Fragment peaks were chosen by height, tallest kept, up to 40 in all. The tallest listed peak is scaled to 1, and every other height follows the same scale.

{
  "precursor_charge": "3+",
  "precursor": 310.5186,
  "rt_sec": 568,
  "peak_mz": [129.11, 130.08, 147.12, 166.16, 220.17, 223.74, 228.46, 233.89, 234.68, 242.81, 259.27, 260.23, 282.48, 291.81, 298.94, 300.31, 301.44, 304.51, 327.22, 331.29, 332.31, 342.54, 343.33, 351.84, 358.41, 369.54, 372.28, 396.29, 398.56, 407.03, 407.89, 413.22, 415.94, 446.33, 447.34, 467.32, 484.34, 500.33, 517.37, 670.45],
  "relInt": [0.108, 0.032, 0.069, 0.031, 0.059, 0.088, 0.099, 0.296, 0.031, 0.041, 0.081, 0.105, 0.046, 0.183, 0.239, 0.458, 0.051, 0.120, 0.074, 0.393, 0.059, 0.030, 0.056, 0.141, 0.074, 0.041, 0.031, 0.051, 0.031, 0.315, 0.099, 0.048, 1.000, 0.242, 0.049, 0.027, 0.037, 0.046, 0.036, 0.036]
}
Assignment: VKANADAIK
Assignment confidence: secure
Monoisotopic mass: 928.5342 Da
Error: -0.2 ppm
Intensity explained: 69%
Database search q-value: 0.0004
Measured neutral mass: 928.534 Da
Order not fixed by the main ion series: A3-N4
Assignments: y_1-H2O at 129.11 | y_1 at 147.12 | y_3²⁺ at 166.16 | y_4²⁺ at 223.74 | b_5-H2O²⁺ at 233.89 | b_5²⁺ at 242.81 | y_5²⁺ at 259.27 | y_2 at 260.23 | b_6²⁺ at 300.31 | p-H2O³⁺ at 304.51 | y_3 at 331.29 | y_7²⁺ at 351.84 | b_4-NH3 at 396.29 | b_4 at 413.22 | y_8²⁺ at 415.94 | y_4 at 446.33 | y_4 13C at 447.34 | b_5-NH3 at 467.32 | b_5 at 484.34 | y_5-NH3 at 500.33 | y_5 at 517.37 | b_7 at 670.45

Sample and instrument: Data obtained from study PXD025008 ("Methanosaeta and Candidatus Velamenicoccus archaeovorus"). The sample: run type: fraction series; organism: Methanosaeta and Candidatus Velamenicoccus archaeovorus (enrichment culture); material: cells; medium: methanogenic medium with limonene as carbon source; fraction: gel slice 10. The protease here was trypsin. MS/MS on LTQ Orbitrap Velos, fragmentation by CID. Fragment masses are of low resolution, good to about 0.5 m/z.